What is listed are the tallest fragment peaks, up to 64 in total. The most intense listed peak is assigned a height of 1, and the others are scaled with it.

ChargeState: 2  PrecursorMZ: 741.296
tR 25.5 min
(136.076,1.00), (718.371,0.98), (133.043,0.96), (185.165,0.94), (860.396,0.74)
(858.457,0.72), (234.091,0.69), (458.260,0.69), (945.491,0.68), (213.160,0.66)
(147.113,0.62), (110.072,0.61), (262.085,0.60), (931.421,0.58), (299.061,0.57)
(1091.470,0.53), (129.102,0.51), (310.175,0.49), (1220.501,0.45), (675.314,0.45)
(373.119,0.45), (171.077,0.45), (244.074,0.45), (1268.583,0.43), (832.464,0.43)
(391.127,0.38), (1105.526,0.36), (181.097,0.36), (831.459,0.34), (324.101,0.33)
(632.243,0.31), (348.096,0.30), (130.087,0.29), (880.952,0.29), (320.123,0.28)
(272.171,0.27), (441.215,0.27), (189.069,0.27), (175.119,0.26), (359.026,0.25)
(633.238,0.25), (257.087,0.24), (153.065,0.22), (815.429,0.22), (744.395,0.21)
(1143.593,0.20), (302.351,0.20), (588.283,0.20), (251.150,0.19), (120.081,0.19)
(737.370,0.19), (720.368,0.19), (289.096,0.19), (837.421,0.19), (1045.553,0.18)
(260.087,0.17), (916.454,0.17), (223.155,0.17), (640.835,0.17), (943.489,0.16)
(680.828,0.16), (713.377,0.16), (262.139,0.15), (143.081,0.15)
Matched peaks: y1 147.113, y2 310.175, y3 441.215, y4 588.283, y5 675.314, y7 860.396, y9 1091.470, y10 1220.501, b2 262.085, b3 391.127, y1-H2O 129.102, y1-NH3 130.087, b2-H2O 244.074, b3-H2O 373.119, a1 133.043, a2 234.091, int C(+57.02)AG 289.096, immonium F 120.081, immonium Y 136.076
Match: C(+57.02)TEC(+57.02)AGQSFMYK
Match confidence: 0.99
Mods: carbamidomethylation on C1 and carbamidomethylation on C4
Share of listed intensity explained: 38%
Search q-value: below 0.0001
Residues the ladder does not order: C1-T2, C4-A5, G6-Q7

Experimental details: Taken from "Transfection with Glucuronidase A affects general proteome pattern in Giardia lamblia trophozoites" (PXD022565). Sample origin: Giardia duodenalis assemblage B. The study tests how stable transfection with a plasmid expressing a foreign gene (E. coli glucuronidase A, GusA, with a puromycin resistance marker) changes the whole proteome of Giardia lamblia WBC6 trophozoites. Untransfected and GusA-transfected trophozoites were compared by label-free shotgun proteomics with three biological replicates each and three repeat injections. Experimental condition: strain: WBC6; material: trophozoites; genotype: wild type (untransfected); medium: modified TYI-S-33. The proteins were cleaved with trypsin. Spectra from Q Exactive HF, fragmentation method HCD.